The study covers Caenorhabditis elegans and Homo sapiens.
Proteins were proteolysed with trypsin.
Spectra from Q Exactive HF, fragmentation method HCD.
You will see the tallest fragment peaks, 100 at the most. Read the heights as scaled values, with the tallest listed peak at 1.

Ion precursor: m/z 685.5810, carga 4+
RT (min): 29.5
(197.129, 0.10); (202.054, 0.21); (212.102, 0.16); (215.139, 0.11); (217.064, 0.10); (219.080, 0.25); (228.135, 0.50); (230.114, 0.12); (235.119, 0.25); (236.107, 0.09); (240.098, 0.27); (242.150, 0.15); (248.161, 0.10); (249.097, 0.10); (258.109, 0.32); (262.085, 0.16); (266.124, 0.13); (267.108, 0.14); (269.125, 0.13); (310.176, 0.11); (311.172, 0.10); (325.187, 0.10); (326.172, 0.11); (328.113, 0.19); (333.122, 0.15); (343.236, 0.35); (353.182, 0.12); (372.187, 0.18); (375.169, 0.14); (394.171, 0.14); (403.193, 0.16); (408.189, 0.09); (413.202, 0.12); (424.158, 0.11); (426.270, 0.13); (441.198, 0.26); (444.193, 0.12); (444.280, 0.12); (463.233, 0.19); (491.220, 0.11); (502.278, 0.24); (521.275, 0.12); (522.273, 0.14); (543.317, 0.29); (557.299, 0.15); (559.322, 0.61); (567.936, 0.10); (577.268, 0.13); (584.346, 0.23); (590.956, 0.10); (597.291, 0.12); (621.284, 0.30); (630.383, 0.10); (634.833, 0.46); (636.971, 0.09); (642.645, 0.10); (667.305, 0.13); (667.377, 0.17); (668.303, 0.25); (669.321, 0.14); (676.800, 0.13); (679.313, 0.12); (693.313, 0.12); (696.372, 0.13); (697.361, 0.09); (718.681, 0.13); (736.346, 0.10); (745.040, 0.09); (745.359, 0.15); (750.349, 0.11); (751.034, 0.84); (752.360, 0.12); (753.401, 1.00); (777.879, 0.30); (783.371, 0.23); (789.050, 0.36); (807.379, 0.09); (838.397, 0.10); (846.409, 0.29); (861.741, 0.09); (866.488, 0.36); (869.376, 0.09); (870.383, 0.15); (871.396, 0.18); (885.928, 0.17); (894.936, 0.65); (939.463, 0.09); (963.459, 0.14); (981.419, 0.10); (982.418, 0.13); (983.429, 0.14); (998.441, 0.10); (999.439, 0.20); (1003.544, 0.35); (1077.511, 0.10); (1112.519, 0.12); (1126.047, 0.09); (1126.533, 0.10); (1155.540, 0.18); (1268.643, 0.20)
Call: GVAM(+15.99)NPVEHPHGGGN(+0.98)HQHIGHPSTVR
Probability correct: 0.90
PTMs: oxidation on M4 and deamidation on N15
Theoretical neutral mass: 2738.2844 Da
Mass error: +3.8 ppm
Share of listed intensity explained: 51%
Bond coverage: 15 of 25
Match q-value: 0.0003
Precursor neutral mass: 2738.295 Da
Residues whose order the peaks leave open: G1-V2, V7-E8, G12-N15, H16-Q17, P22-R26
Fragment matches:
- y5, 559.322
- y6, 696.372
- y7, 753.401
- y8, 866.488
- y9, 1003.544
- y9^2, 502.278
- y11^2, 634.833
- y15^2, 777.879
- y16^2, 846.409
- y17^2, 894.936
- y18^2, 963.459
- y18^3, 642.645
- y20^2, 1077.511
- y20^3, 718.681
- y21^2, 1126.047
- y21^3, 751.034
- y22^3, 789.050
- y24^3, 861.741
- b3, 228.135
- b4, 375.169
- b15^3, 491.220
- y10-H2O^2, 557.299
- y17-H2O^2, 885.928
- b4-CH4SO, 311.172
- b7-NH3, 668.303
- internal PV, 197.129
- internal NP, 212.102
- internal AM(+15.99), 219.080
- internal HP, 235.119
- internal EH-H2O, 249.097
- internal M(+15.99)N, 262.085
- internal HQ, 266.124
- internal EH, 267.108
- internal PVE, 326.172
- internal AM(+15.99)N, 333.122
- internal PVEH, 463.233